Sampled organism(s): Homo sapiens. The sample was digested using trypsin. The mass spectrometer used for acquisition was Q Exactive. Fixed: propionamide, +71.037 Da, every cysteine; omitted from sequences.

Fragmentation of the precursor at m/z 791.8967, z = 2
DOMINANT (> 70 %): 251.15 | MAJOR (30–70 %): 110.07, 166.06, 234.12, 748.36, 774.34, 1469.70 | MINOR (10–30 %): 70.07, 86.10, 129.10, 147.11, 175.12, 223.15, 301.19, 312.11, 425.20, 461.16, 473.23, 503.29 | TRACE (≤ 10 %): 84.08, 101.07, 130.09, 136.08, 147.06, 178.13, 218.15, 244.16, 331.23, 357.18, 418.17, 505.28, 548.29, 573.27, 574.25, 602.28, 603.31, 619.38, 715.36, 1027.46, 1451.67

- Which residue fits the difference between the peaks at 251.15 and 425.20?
  The gap is 174.05, which matches cysteine (C) with propionamide, residue mass 174.05.

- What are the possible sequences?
  IHCTQTLLEGDGPK (prob. 99%)

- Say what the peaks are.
  70.07	immonium P
84.08	immonium K-NH3
86.10	immonium L/I
101.07	immonium Q
110.07	immonium H
129.10	y1-H2O
130.09	y1-NH3
147.11	y1
223.15	a2
244.16	y2
251.15	b2
301.19	y3
312.11	internal HC
425.20	b3
473.23	y5
602.28	y6
715.36	y7
1469.70	y13

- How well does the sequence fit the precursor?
  A theoretical m/z of 791.8983 puts the error at -2.0 ppm.

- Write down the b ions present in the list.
  b2 and b3.